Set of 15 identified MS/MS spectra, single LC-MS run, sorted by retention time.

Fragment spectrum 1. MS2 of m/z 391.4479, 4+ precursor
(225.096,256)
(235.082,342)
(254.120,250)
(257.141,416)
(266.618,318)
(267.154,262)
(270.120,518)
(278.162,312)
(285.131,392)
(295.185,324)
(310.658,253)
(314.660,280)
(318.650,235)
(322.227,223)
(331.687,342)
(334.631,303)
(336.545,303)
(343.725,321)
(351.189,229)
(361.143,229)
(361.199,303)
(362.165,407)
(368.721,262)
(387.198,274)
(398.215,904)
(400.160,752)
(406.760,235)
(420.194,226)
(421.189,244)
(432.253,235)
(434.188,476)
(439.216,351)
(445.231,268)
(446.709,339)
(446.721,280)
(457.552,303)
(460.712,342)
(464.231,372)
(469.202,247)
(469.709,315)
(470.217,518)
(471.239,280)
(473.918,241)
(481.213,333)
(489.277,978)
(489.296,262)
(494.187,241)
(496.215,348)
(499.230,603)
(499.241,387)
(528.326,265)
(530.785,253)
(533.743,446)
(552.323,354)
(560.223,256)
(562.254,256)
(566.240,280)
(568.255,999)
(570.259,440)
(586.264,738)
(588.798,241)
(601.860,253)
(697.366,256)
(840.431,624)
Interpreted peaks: 270.120 y(3) +GHG; 398.215 y(4) +K; 840.431 y(9); 285.131 b(2) +HF; 400.160 b(3) +D; 499.230 b(4) +V; 586.264 b(5) +S; 362.165 b(6)++ +H; 434.188 b(8)++ +GS; 469.709 b(9)++ +A; 533.743 b(10)++ +Q; 481.213 b(4)-H2O; 568.255 b(5)-H2O; 257.141 a(2)
Match: HFDVSHGSAQVKGHG
Certainty: very likely, 90%
Not ruled out: none close
Chemical formula: C67H99N23O21
Calculated monoisotopic mass: 1561.7386 Da
Backbone bonds with an ion: 10 of 14

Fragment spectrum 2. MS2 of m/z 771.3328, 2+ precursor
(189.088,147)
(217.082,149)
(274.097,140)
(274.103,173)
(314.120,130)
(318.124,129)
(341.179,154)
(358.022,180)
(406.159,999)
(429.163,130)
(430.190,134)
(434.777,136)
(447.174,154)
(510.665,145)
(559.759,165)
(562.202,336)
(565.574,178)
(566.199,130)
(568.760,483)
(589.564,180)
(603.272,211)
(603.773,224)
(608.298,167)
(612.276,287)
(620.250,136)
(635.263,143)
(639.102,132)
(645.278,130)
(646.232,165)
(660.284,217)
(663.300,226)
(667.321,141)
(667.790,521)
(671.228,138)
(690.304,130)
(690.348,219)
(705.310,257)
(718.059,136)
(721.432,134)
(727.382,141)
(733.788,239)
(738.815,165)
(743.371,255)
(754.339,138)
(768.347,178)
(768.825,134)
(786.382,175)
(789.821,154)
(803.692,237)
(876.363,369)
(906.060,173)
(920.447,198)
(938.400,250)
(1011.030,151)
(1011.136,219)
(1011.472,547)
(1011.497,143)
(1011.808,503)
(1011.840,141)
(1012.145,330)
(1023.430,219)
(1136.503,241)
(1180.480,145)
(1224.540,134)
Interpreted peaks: 406.159 y(5); 1224.540 y(12); 663.300 y(13)++ +T; 217.082 b(2) +TD; 447.174 b(4) +TE; 562.202 b(5) +D; 690.304 b(6) +K; 876.363 b(8) +GE; 1023.430 b(9) +F; 1136.503 b(10) +L; 568.760 b(10)++; 612.276 b(11)++ +S; 705.310 b(13)++ +EG; 429.163 b(4)-H2O; 559.759 b(10)-H2O++; 603.272 b(11)-H2O++; 667.790 b(12)-H2O++; 189.088 a(2); 274.103 internal SEG; 603.773 b(11)-H2O++ isotope
Match: TDTEDKGEFLSEGGG
Certainty: near certain, 99%
Not ruled out: none close
Chemical formula: C63H96N16O29
Calculated monoisotopic mass: 1540.6529 Da
Backbone bonds with an ion: 10 of 14

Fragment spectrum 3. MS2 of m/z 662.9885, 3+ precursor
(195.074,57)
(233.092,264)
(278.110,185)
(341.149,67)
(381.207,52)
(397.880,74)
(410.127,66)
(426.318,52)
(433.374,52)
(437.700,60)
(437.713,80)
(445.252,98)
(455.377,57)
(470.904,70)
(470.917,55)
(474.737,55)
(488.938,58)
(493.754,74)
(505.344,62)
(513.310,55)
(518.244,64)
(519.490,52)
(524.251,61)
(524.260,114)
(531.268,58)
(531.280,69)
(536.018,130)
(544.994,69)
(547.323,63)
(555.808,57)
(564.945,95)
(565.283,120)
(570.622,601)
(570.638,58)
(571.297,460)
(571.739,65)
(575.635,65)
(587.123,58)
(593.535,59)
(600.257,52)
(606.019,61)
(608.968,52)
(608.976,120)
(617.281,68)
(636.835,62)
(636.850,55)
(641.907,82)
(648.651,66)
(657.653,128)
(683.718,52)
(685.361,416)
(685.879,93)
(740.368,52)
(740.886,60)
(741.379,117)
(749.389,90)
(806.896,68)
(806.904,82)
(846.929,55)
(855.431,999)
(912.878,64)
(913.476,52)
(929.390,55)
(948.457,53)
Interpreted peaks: 524.260 y(10)++; 636.835 y(12)++ +PK; 685.361 y(13)++ +P; 749.389 y(14)++ +Q; 806.904 y(15)++ +D; 855.431 y(16)++ +P; 570.622 y(16)+++; 278.110 b(2) +YN
Match: YNPDQPPKPGMIDSATQK
Certainty: very likely, 90%
Not ruled out: none close
Chemical formula: C86H135N23O29S
Calculated monoisotopic mass: 1985.9517 Da
Backbone bonds with an ion: 6 of 17

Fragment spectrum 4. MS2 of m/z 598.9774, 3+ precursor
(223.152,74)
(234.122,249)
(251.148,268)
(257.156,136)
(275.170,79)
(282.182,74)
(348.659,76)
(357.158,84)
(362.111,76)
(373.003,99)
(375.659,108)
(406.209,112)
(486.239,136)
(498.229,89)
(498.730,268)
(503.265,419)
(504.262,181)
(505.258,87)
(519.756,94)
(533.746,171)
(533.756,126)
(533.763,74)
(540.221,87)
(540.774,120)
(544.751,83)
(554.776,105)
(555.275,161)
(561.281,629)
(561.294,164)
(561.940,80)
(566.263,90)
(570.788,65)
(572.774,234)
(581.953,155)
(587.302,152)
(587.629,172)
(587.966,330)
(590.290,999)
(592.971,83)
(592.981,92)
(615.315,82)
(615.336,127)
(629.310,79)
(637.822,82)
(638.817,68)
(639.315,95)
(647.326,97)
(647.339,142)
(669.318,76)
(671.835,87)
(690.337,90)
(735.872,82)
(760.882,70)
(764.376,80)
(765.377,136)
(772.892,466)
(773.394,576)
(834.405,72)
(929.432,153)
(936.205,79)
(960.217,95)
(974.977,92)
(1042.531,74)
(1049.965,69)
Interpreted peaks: 275.170 y(2) +QK; 406.209 y(3) +M; 503.265 y(4) +P; 615.336 y(11)++; 772.892 y(14)++ +GEE; 561.281 y(15)+++ +H; 251.148 b(2) +LH; 566.263 b(5) +GEE; 498.229 b(9)++; 554.776 b(10)++ +I; 590.290 b(11)++ +A; 760.882 b(14)++ +IPM; 486.239 y(4)-NH3; 735.872 y(13)-NH3++; 764.376 y(14)-NH3++; 637.822 b(12)-H2O++; 223.152 a(2); 592.971 p-H2O+++; 282.182 internal AIP; 357.158 internal PMQ; 773.394 y(14)++ isotope
Match: LHGEESRADIAIPMQK
Certainty: near certain, 99%
Not ruled out: none close
Chemical formula: C76H127N23O25S
Calculated monoisotopic mass: 1793.9094 Da
Backbone bonds with an ion: 9 of 15

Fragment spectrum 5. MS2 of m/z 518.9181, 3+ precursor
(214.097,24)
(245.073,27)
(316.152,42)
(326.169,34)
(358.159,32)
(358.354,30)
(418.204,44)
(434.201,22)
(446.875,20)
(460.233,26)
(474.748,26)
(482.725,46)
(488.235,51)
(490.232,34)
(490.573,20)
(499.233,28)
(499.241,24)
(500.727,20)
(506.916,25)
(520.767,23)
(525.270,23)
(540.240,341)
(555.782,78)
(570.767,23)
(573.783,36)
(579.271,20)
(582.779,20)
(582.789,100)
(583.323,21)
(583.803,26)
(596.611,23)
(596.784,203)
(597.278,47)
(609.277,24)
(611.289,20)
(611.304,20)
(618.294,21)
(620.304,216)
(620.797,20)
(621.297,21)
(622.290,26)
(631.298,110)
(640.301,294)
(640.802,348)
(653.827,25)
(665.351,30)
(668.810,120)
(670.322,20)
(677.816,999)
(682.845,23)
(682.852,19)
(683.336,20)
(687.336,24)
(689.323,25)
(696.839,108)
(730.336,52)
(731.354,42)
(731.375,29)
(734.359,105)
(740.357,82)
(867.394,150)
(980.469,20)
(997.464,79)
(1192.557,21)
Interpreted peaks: 488.235 y(5); 997.464 y(9); 499.241 y(9)++; 555.782 y(10)++ +L; 620.304 y(11)++ +E; 677.816 y(12)++ +D; 734.359 y(13)++ +L; 316.152 b(3) +SLD; 582.789 b(10)++; 640.301 b(11)++ +D; 696.839 b(12)++ +L; 740.357 b(13)++ +S; 490.232 y(9)-H2O++; 611.304 y(11)-H2O++; 668.810 y(12)-H2O++; 573.783 b(10)-H2O++; 631.298 b(11)-H2O++; 731.354 b(13)-H2O++; 358.159 internal LDE; 640.802 b(11)++ isotope
Match: SLDELSERHPDLSG
Certainty: near certain, 99%
Not ruled out: none close
Chemical formula: C64H103N19O26
Calculated monoisotopic mass: 1553.7322 Da
Backbone bonds with an ion: 10 of 13

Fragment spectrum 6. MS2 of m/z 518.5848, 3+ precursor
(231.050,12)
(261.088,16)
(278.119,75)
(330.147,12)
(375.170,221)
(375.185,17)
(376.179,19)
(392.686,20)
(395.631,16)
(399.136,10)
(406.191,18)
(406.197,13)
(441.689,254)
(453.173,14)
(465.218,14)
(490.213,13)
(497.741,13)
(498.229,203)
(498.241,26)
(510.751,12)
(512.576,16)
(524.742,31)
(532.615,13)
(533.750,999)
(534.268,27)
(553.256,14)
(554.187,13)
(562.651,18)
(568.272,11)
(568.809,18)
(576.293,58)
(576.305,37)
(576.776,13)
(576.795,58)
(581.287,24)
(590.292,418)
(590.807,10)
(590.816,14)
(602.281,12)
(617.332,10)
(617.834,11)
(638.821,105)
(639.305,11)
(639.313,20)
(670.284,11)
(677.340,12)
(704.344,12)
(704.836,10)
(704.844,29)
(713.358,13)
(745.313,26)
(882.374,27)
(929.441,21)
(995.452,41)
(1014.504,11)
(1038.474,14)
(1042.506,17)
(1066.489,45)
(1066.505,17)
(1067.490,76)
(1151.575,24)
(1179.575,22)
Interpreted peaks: 278.119 y(2) +MQ; 375.170 y(3) +P; 453.173 b(4); 882.374 b(8); 441.689 b(8)++; 995.452 b(9) +I; 498.229 b(9)++; 1066.489 b(10) +A; 533.750 b(10)++; 1179.575 b(11) +I; 590.292 b(11)++; 638.821 b(12)++ +P; 704.344 b(13)++ +M; 261.088 y(2)-NH3; 524.742 b(10)-H2O++; 581.287 b(11)-H2O++; 1151.575 a(11); 512.576 p-H2O+++
Match: HGEESRADIAIPMQ
Certainty: near certain, 99%
Not ruled out: none close
Chemical formula: C64H104N20O23S
Calculated monoisotopic mass: 1552.7304 Da
Backbone bonds with an ion: 7 of 13

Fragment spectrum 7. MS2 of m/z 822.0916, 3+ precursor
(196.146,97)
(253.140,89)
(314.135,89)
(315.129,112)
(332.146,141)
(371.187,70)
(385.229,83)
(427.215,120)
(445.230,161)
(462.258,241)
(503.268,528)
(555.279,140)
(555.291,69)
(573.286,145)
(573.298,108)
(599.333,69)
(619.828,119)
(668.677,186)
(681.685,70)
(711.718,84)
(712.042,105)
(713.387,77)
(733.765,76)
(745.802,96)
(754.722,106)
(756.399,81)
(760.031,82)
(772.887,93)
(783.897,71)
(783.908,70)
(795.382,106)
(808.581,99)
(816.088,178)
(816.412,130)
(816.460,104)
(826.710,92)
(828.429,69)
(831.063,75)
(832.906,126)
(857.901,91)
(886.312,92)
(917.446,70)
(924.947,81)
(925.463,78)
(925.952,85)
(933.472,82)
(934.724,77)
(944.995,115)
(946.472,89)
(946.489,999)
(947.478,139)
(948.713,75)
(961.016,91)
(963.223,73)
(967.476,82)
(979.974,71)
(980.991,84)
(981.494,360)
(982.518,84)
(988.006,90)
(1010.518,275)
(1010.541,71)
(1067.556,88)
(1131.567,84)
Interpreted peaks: 503.268 y(4); 772.887 y(14)++; 946.489 y(17)++ +PLH; 1010.518 y(18)++ +Q; 1131.567 y(20)++ +EL; 754.722 y(20)+++; 332.146 b(3) +TTE; 445.230 b(4) +L; 573.286 b(5) +Q; 832.906 b(15)++; 924.947 b(17)++ +IA; 981.494 b(18)++ +I; 599.333 y(5)-NH3; 314.135 b(3)-H2O; 427.215 b(4)-H2O; 555.279 b(5)-H2O; 816.088 p-H2O+++; 816.412 p-NH3+++
Match: TTELQPLHGEESRADIAIPMQK
Certainty: very likely, 90%
Not ruled out: none close
Chemical formula: C105H174N30O36S
Calculated monoisotopic mass: 2463.2428 Da
Backbone bonds with an ion: 8 of 21

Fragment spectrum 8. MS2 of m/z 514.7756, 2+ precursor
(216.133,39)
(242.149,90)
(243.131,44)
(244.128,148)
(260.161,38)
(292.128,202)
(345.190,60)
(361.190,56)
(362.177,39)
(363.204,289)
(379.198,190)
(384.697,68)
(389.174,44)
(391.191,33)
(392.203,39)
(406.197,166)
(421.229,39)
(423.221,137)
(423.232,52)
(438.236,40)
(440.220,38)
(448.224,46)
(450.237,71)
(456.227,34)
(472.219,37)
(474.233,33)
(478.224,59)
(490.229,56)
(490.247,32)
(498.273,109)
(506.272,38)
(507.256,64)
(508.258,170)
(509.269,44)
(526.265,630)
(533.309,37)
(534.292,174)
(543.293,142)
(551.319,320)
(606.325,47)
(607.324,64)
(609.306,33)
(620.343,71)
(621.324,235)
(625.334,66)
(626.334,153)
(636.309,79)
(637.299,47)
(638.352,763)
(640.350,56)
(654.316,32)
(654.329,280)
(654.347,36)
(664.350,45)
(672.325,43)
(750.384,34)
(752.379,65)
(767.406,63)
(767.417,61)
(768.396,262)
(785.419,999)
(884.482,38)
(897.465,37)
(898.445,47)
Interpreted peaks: 260.161 y(2) +QL; 423.221 y(3) +Y; 551.319 y(4) +K; 638.352 y(5) +S; 785.419 y(6) +F; 884.482 y(7) +V; 244.128 b(3) +SGV; 391.191 b(4) +F; 478.224 b(5) +S; 606.325 b(6) +K; 242.149 y(2)-H2O; 243.131 y(2)-NH3; 406.197 y(3)-NH3; 533.309 y(4)-H2O; 534.292 y(4)-NH3; 620.343 y(5)-H2O; 621.324 y(5)-NH3; 767.406 y(6)-H2O; 768.396 y(6)-NH3; 384.697 y(6)-NH3++; 440.220 b(8)-H2O++; 216.133 a(3); 363.204 a(4); 292.128 internal YQ; 379.198 internal SKY; 507.256 internal SKYQ; 526.265 internal FSKY
Match: SGVFSKYQL
Certainty: near certain, 99%
Not ruled out: none close
Chemical formula: C48H73N11O14
Calculated monoisotopic mass: 1027.5338 Da
Backbone bonds with an ion: 6 of 8

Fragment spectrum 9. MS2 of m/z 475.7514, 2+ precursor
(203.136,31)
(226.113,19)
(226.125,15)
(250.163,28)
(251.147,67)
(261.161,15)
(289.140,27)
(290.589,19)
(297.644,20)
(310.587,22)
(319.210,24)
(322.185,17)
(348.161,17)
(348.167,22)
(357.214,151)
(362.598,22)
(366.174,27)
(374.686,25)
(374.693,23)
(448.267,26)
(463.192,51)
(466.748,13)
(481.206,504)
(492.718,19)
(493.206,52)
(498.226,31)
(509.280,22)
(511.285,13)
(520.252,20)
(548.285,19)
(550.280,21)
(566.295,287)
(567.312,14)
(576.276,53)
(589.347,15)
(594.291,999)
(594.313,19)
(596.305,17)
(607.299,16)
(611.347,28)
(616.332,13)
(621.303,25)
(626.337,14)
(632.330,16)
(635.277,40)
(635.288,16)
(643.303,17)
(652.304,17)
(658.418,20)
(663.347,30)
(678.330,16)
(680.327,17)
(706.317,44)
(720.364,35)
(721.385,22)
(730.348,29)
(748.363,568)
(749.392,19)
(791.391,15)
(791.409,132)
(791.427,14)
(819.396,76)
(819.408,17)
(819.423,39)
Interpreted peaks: 203.136 y(2) +AL; 357.214 y(4) +PG; 251.147 b(2) +HL; 366.174 b(3) +D; 481.206 b(4) +D; 594.291 b(5) +L; 297.644 b(5)++; 748.363 b(7) +PG; 374.686 b(7)++; 819.396 b(8) +A; 567.312 y(6)-H2O; 348.167 b(3)-H2O; 463.192 b(4)-H2O; 576.276 b(5)-H2O; 730.348 b(7)-H2O; 566.295 a(5); 720.364 a(7); 791.409 a(8); 466.748 p-H2O++
Match: HLDDLPGAL
Certainty: near certain, 98%
Not ruled out: none close
Chemical formula: C42H67N11O14
Calculated monoisotopic mass: 949.4869 Da
Backbone bonds with an ion: 6 of 8

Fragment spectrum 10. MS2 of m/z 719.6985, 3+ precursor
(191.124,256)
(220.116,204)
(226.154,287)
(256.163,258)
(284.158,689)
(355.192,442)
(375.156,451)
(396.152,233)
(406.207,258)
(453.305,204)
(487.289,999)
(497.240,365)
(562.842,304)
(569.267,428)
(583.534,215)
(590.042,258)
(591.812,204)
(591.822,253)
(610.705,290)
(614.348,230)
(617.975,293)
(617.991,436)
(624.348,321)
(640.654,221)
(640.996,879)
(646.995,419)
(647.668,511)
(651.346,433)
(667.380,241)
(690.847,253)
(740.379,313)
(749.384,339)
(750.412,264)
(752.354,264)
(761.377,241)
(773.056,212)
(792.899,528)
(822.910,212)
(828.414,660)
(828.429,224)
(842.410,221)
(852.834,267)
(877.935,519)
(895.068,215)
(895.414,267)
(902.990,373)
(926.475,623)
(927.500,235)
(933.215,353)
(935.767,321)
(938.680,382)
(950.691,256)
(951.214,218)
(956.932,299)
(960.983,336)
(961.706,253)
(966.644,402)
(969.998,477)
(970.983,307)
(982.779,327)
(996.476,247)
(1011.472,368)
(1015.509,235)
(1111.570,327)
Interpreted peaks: 487.289 y(5); 624.348 y(6) +H; 1111.570 y(11); 591.812 y(12)++ +A; 749.384 y(15)++ +VES; 792.899 y(16)++ +S; 828.414 y(17)++ +A; 877.935 y(18)++ +V; 926.475 y(19)++ +P; 617.991 y(19)+++; 969.998 y(20)++ +S; 646.995 y(20)+++; 690.847 y(14)-H2O++; 740.379 y(15)-H2O++; 960.983 y(20)-H2O++
Match: AFSPVASVESASGETLHSPKVG
Certainty: very likely, 90%
Not ruled out: none close
Chemical formula: C94H149N25O33
Calculated monoisotopic mass: 2156.0750 Da
Backbone bonds with an ion: 10 of 21

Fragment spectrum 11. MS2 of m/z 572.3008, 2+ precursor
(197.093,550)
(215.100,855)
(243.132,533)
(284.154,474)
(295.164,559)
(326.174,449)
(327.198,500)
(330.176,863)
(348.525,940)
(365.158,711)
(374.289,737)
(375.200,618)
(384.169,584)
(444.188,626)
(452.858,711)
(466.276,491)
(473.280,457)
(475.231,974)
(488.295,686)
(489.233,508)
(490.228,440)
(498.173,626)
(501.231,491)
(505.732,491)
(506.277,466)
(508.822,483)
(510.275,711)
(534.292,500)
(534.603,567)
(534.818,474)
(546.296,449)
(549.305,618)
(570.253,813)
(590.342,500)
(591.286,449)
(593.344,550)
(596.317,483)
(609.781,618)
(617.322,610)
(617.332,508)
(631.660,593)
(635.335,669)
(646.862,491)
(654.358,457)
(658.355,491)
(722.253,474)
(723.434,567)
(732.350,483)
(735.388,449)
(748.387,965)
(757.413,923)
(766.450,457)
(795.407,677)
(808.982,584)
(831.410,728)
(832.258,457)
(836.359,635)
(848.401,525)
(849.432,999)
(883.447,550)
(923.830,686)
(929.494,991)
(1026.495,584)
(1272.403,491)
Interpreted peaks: 295.164 y(2) +YL; 929.494 y(7); 215.100 b(2) +VD; 748.387 b(6); 849.432 b(7) +T; 197.093 b(2)-H2O; 489.233 b(4)-NH3
Match: VDYKLETYL
Certainty: very likely, 90%
Not ruled out: none close
Chemical formula: C54H82N10O17
Calculated monoisotopic mass: 1142.5859 Da
Backbone bonds with an ion: 3 of 8

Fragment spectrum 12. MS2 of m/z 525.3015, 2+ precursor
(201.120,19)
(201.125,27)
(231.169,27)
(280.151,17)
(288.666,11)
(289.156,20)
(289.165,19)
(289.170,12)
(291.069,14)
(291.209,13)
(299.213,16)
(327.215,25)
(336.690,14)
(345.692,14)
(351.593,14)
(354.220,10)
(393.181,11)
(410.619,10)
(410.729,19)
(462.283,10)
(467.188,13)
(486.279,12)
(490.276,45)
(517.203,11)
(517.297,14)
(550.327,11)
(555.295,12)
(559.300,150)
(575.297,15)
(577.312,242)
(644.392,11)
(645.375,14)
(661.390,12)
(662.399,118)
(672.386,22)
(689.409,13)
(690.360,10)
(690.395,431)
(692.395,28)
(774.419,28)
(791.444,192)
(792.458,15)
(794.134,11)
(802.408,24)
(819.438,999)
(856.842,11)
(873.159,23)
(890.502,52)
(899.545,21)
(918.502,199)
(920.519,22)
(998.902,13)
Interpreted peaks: 231.169 y(2) +VL; 327.215 b(3) +RGL; 490.276 b(4) +Y; 577.312 b(5) +S; 289.156 b(5)++; 690.395 b(6) +I; 819.438 b(7) +E; 918.502 b(8) +V; 559.300 b(5)-H2O; 280.151 b(5)-H2O++; 672.386 b(6)-H2O; 336.690 b(6)-H2O++; 802.408 b(7)-NH3; 299.213 a(3); 462.283 a(4); 662.399 a(6); 791.444 a(7); 201.125 internal SI
Match: RGLYSIEVL
Certainty: near certain, 99%
Not ruled out: none close
Chemical formula: C48H80N12O14
Calculated monoisotopic mass: 1048.5917 Da
Backbone bonds with an ion: 6 of 8

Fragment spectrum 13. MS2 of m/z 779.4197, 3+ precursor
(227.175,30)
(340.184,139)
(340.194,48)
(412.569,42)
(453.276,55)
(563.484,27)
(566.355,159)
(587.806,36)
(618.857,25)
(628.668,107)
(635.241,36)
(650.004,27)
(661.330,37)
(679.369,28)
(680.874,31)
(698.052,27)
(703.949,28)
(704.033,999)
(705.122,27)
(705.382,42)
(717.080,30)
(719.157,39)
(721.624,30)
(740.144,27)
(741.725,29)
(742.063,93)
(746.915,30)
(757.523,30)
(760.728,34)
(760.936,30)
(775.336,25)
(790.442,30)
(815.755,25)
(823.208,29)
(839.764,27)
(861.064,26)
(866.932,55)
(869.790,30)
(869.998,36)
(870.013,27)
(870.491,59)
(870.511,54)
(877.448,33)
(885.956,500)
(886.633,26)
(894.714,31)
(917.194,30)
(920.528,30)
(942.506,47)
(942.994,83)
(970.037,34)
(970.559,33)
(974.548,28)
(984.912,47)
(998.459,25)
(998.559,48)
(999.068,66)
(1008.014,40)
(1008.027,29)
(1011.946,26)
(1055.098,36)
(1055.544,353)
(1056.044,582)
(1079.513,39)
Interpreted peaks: 790.442 y(6); 587.806 y(10)++; 885.956 y(15)++; 942.506 y(16)++ +L; 1055.544 y(18)++ +PE; 704.033 y(18)+++; 741.725 y(19)+++ +L; 227.175 b(2) +IL; 453.276 b(4) +PE; 566.355 b(5) +L; 877.448 y(15)-NH3++; 340.184 internal LPE; 679.369 internal PELPLE; 1056.044 y(18)++ isotope
Match: ILPELPLEAWPATDKTKREE
Certainty: very likely, 90%
Not ruled out: none close
Chemical formula: C106H170N26O33
Calculated monoisotopic mass: 2335.2424 Da
Backbone bonds with an ion: 6 of 19

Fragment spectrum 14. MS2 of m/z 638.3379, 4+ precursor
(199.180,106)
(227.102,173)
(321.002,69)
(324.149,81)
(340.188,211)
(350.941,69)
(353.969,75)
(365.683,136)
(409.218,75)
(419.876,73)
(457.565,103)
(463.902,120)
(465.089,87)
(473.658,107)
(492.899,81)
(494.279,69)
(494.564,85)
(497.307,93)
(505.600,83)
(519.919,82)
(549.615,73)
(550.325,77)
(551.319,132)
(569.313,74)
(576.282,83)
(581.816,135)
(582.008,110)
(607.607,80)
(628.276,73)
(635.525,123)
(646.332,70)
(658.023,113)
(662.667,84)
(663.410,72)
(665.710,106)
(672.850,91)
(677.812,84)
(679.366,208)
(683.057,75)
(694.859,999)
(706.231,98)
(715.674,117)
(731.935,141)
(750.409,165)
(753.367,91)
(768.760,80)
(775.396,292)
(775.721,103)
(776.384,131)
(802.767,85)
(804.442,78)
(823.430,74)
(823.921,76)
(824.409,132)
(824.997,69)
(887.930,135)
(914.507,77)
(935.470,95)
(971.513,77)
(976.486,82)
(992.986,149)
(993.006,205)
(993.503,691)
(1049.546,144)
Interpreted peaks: 775.396 y(6); 646.332 y(11)++; 694.859 y(12)++ +P; 887.930 y(15)++ +EAW; 993.006 y(17)++ +PL; 1049.546 y(18)++ +L; 663.410 b(6); 935.470 y(16)-H2O++; 199.180 a(2); 340.188 internal LPE; 550.325 internal PELPL; 679.366 internal PELPLE
Match: ILPELPLEAWPATDKTKREEVD
Certainty: very likely, 90%
Not ruled out: none close
Chemical formula: C115H184N28O37
Calculated monoisotopic mass: 2549.3377 Da
Backbone bonds with an ion: 7 of 21

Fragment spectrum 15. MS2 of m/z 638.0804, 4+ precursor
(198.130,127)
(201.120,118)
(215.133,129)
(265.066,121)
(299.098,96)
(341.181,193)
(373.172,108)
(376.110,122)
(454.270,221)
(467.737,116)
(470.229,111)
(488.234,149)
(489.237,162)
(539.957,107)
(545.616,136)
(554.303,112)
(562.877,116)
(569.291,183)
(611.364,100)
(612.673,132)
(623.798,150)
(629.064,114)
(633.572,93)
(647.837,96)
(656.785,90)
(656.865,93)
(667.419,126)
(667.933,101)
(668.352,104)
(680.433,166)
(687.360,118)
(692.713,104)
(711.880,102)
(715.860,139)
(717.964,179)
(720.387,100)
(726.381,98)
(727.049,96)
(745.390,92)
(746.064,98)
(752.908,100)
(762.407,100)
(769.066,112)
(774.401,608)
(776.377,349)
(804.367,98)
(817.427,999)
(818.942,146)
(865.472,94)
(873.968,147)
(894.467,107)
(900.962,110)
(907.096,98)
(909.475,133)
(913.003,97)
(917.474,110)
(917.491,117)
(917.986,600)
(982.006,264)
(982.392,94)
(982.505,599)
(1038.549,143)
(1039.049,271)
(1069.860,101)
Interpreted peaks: 776.377 y(7); 817.427 y(14)++; 873.968 y(15)++ +I; 917.491 y(16)++ +S; 982.006 y(17)++ +E; 1038.549 y(18)++ +L; 726.381 y(19)+++ +T; 745.390 y(20)+++ +G; 774.401 y(21)+++ +S; 373.172 b(4); 720.387 b(20)+++; 569.291 b(6)-H2O; 201.120 a(2); 633.572 p-H2O++++; 341.181 internal PDK; 454.270 internal IPDK; 982.505 y(17)++ isotope; 1039.049 y(18)++ isotope
Match: DLSGTLESIPDKLKEFGNTLEDK
Certainty: very likely, 90%
Not ruled out: none close
Chemical formula: C111H181N27O41
Calculated monoisotopic mass: 2548.2908 Da
Backbone bonds with an ion: 10 of 22

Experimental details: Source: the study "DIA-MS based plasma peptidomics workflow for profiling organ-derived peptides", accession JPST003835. Organism(s): Mus musculus. Recorded for this sample: material: plasma; extract: endogenous peptide extract. Proteolytic digestion was not part of the sample preparation. Tandem mass spectra were obtained on timsTOF HT.